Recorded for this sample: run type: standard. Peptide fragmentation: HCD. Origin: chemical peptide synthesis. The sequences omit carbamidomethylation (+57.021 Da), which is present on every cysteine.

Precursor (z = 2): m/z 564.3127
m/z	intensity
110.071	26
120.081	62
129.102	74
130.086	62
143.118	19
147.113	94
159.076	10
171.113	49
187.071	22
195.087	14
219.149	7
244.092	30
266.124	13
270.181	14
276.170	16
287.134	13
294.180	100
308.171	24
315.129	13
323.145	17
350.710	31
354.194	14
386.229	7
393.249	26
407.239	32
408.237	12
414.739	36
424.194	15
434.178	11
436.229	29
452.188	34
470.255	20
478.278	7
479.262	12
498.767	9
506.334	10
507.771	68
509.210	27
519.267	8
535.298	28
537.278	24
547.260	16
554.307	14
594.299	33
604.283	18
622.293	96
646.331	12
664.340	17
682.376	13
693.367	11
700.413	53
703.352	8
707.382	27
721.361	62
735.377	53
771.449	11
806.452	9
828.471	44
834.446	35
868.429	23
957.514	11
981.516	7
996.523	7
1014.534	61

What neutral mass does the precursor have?
Computed: 1126.611 Da. Method: (m/z − 1.00728) × 2.

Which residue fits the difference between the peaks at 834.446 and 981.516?
The interval measures 147.070 and matches phenylalanine (F), residue mass 147.068.

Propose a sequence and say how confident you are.
IGEGAHGIVFK 0.99

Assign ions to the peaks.
imm. H	110.071
imm. F	120.081
y1-H2O	129.102
y1-NH3	130.086
a2	143.118
y1	147.113
internal GE-CO	159.076
b2	171.113
internal GE	187.071
internal HG	195.087
internal GEG	244.092
internal GAH	266.124
internal GIV	270.181
y2-H2O	276.170
y2	294.180
internal HGI	308.171
internal GEGA	315.129
internal GAHG	323.145
y6++	350.710
y7++	386.229
y3	393.249
internal HGIV	407.239
y8++	414.739
y9-H2O++	470.255
y9++	479.262
y10-H2O++	498.767
y4	506.334
y10++	507.771
b6-H2O	547.260
a7	594.299
b7-H2O	604.283
b7	622.293
y6	700.413
a8	707.382
b8	735.377
y7	771.449
a9	806.452
y8	828.471
b9	834.446
y9	957.514
b10	981.516
y10-H2O	996.523
y10	1014.534